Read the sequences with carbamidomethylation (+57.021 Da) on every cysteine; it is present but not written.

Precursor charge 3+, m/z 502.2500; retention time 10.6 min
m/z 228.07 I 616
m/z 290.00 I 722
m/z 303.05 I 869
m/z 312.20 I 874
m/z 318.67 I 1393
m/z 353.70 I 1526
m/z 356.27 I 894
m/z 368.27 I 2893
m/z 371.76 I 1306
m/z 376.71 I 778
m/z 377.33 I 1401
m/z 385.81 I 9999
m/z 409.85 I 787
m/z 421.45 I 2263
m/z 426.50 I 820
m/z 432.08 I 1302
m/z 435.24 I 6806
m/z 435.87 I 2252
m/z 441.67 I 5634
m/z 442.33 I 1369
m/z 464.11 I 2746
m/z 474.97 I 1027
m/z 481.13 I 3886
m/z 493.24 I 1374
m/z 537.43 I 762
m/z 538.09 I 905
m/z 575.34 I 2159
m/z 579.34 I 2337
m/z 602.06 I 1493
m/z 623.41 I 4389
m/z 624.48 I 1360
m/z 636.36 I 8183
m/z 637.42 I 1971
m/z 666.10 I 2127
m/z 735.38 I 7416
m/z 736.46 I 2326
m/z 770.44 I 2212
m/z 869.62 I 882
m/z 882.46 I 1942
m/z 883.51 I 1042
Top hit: ARQPGIM(+15.99)VGM(+15.99)EQR, 99%
Mods: oxidation on M7 and oxidation on M10
Chemical formula: C60H105N21O20S2
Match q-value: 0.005
Precursor neutral mass: 1503.728 Da
Order not shown by the fragments: A1-R2, P4-I6
What each peak is: y4+ at 579.34, y4++ at 290.00, y5+ at 636.36, y5++ at 318.67, y6+ at 735.38, y6++ at 368.27, y7+ at 882.46, y7++ at 441.67, y10++ at 575.34, b2+ at 228.07, b3+ at 356.27, b6+ at 623.41, b6++ at 312.20, b7+ at 770.44, b7++ at 385.81, b8+ at 869.62, b8++ at 435.24, b9++ at 464.11, b10++ at 537.43, b11++ at 602.06, b12++ at 666.10, b7-H2O++ at 376.71, b8-H2O++ at 426.50, b6+ 13C at 624.48, y5+ 13C at 637.42, y6+ 13C at 736.46, y7+ 13C at 883.51

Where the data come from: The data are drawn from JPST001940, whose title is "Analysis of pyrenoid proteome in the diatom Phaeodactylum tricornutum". Material from Phaeodactylum tricornutum was analysed. enzyme=trypsin. The experiment used LTQ Orbitrap as its mass spectrometer. Fragment tolerance: 0.5 m/z.